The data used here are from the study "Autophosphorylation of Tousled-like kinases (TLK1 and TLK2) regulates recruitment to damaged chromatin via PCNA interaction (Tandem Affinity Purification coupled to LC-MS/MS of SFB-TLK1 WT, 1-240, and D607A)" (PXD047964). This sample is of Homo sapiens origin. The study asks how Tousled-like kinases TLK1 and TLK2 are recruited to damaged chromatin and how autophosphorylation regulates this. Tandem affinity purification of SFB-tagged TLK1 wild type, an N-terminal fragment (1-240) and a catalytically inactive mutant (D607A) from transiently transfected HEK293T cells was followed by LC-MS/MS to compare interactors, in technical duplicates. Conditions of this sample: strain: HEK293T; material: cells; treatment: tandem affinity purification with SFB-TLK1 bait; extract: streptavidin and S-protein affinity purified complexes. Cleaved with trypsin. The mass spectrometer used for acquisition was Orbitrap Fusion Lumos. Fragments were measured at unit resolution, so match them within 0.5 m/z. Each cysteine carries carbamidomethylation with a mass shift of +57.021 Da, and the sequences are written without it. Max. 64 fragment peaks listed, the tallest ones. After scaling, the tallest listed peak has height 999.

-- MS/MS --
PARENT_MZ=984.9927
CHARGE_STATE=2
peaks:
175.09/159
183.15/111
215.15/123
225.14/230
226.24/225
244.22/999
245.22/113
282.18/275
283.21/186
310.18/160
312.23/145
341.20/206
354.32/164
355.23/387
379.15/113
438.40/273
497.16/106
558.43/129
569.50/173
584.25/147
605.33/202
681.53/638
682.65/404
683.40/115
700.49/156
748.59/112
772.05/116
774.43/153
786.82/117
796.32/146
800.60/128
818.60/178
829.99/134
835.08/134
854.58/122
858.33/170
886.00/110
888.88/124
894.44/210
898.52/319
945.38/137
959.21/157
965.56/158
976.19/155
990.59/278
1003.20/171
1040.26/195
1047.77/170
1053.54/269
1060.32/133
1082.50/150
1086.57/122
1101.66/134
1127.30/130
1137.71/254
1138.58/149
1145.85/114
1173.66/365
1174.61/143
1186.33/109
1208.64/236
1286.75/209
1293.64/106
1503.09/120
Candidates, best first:
1. PPSWSQLSTSPTPGSAAAAR (prob. 0.90)
Modifications: none
Formula: C85H133N25O29
Calculated monoisotopic mass: 1967.9701 Da
Explained intensity: 19%
Source protein: Serine/threonine-protein kinase tousled-like 1 (TLK1, Q9UKI8)
Taxon: Homo sapiens
Observed mass: 1967.971 Da
Cleavage: one end was not made by the enzyme
Identified fragments: y1 175.09, y8 700.49, y10 898.52, y12 1086.57, y13 1173.66, y14 1286.75, b3 282.18, b7 796.32, b10-H2O 1053.54, p-H2O²⁺ 976.19, y13 iso1 1174.61